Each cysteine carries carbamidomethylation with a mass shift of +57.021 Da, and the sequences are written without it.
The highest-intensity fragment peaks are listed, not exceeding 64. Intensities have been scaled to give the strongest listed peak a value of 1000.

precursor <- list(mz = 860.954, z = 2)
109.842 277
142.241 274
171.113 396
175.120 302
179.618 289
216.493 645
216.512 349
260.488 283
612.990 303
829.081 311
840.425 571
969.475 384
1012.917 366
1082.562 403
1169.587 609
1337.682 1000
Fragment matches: 175.120 y1; 840.425 y7; 969.475 y8; 1082.562 y9; 1169.587 y10; 1337.682 y12; 171.113 internal GI
Candidate peptides:
1) VGINPASLEGYLNAFR (90%)
Modified residues: none | Calculated monoisotopic mass: 1719.8944 Da | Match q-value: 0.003 | Taxon: Anncaliia algerae | Precursor neutral mass: 1719.893 Da

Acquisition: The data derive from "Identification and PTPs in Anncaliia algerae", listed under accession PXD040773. Derived from Anncaliia algerae. Experimental condition: material: purified polar tubes from germinated spores; extract: total extract: 2.5% SDS with 100 mM DTT. Digestion of the proteins employed trypsin. Fragment spectra were generated by HCD and measured on Q Exactive HF.